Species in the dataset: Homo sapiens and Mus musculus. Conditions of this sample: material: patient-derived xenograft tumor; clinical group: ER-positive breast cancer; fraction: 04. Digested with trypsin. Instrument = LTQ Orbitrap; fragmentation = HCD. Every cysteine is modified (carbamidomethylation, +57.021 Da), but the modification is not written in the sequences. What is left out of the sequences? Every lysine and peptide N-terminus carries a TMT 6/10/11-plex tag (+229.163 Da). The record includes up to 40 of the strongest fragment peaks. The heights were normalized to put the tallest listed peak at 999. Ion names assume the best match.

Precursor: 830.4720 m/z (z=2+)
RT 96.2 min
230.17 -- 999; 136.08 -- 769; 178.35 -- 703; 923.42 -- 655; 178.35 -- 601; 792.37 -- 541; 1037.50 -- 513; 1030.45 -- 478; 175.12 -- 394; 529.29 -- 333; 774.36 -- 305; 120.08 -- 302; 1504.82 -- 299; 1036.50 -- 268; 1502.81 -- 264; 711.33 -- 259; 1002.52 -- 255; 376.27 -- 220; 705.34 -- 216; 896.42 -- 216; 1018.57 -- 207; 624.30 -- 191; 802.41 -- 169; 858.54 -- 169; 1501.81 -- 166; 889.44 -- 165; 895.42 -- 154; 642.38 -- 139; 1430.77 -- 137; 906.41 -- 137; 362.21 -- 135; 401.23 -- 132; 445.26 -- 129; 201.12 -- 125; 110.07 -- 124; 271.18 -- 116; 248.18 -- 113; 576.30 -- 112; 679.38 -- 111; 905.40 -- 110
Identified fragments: 175.12 is y(1) +R, 858.54 is y(8), 1018.57 is y(9) +C, 401.23 is b(2) +GN, 529.29 is b(3) +Q, 642.38 is b(4) +L, 802.41 is b(5) +C, 889.44 is b(6) +S, 1002.52 is b(7) +L, 271.18 is y(2)-NH3, 230.17 is cleaved tag
Hits: {"GNQLCSLISGIIR": "very strong"}
Mods: only the fixed ones
Molecular formula: C68[13C]4H127N20[15N]O21S
Theoretical neutral mass: 1658.9341 Da
Mass error: -2.8 ppm
Explained intensity: 27%
Protein: mRNA export factor GLE1 (GLE1, Q53GS7)
Position in protein: 283-295
Organism: Homo sapiens
Neutral mass: 1658.929 Da
Order not shown by the fragments: G1-N2, I8-I12